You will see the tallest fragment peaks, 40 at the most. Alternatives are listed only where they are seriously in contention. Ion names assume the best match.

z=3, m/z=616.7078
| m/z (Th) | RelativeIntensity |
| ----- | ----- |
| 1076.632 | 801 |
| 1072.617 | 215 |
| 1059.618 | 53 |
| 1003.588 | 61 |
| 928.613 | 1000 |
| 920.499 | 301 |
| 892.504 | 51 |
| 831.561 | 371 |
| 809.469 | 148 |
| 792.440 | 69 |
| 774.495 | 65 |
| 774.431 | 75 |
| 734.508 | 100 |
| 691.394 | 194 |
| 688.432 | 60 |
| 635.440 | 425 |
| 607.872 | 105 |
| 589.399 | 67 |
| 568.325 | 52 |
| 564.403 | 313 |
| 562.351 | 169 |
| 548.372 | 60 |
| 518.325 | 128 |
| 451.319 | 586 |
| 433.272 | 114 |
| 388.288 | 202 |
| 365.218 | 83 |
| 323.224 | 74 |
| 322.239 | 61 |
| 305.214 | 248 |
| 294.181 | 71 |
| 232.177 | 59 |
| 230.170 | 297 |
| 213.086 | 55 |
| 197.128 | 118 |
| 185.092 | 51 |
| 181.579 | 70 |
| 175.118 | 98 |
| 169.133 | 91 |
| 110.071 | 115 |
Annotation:
| m/z | ion |
|---|---|
| 451.319 | y1 |
| 564.403 | y2 |
| 635.440 | y3 |
| 734.508 | y4 |
| 831.561 | y5 |
| 928.613 | y6 |
| 562.351 | b2 |
| 691.394 | b3 |
| 792.440 | b4 |
| 920.499 | b5 |
| 774.431 | b4-H2O |
| 892.504 | a5 |
| 169.133 | int PV-CO |
| 197.128 | int PV |
| 294.181 | int PPV |
| 365.218 | int PPVA |
| 305.214 | intact tag |
Peptide call: K(tmtpro)EETQPPVALK(tmtpro) 80% / (tmtpro)-KEETQPPVALK(tmtpro) 15%
Localization is not certain.
From protein: SERPINE1 mRNA-binding protein 1 (Serbp1, Q9CY58)
Position in protein: 92-102
Protein's organism: Mus musculus

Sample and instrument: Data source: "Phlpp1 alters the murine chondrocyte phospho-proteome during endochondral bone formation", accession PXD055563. Sample species: Mus musculus. Sample conditions: material: chondrocytes; extract: total protein (unenriched); fraction: 01. enzyme=trypsin. Measurements were performed with Orbitrap Fusion Lumos as the instrument.